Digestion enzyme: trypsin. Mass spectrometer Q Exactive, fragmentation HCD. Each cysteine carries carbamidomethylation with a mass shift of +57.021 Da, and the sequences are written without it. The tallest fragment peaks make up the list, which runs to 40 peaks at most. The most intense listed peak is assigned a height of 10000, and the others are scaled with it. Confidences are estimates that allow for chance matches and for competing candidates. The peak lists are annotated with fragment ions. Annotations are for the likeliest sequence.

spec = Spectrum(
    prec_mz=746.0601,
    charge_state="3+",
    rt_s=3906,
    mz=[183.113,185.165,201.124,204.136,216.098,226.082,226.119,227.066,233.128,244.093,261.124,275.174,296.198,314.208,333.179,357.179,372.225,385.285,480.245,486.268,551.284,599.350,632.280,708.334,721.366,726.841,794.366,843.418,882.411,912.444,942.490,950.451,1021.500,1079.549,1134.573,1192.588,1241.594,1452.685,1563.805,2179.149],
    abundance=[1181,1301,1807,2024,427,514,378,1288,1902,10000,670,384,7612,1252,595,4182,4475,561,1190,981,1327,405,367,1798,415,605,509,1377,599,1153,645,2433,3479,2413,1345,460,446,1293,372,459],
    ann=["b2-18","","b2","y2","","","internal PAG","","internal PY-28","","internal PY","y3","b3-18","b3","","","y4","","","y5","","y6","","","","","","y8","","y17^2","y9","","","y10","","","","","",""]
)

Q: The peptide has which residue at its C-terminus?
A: K = lysine.

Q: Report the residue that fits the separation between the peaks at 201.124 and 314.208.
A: The spacing comes out at 113.084. That corresponds to leucine or isoleucine (L/I), residue mass 113.084.

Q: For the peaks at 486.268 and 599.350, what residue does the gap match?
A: That is a gap of 113.082, so it matches leucine or isoleucine (L/I) (residue mass 113.084).

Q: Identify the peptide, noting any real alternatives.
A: LSLVPYGNEAIHVDELNPAGK
P(correct): 0.99
Probably co-isolated: DQLIAGVQDAFADK (2+, m/z 745.88): b2 244.093, y3 333.179, b3 357.179, y4 480.245, y5 551.284, y7 794.366, y10 1021.500, y11 1134.573